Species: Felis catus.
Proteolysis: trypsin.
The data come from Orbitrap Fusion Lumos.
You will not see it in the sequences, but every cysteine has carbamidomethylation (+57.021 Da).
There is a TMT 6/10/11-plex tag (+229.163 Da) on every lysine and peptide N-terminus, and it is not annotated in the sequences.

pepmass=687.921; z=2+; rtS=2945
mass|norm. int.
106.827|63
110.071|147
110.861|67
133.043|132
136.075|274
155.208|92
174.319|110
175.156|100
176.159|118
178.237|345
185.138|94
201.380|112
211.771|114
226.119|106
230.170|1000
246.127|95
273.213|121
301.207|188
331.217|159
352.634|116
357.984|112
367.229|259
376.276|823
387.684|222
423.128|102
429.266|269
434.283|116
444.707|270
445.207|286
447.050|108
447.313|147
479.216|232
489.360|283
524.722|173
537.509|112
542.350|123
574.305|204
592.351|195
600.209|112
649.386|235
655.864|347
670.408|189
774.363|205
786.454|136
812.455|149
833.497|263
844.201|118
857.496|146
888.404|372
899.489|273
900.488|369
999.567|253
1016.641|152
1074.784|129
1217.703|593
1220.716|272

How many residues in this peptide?
It has 9 residues.

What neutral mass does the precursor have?
1373.827 Da, found by subtracting 1.00728 from the m/z and multiplying the difference by 2.

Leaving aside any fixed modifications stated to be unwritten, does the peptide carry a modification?
No modification to report.

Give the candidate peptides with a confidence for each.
{"AQLGAISEK": "fairly confident, 95%"}

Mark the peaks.
376.276 (y(1)), 592.351 (y(3)), 833.497 (y(6)), 301.207 (b(1)), 429.266 (b(2)), 542.350 (b(3)), 670.408 (b(5)), 999.567 (b(8)), 273.213 (a(1)), 230.170 (tag ion)

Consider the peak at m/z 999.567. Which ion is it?
Ion: b(8). m/z: 999.567. Corresponds to the first 8 residues (AQLGAISE), charge 1+.

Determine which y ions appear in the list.
y1, y3 and y6.

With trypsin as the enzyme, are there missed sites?
No, none.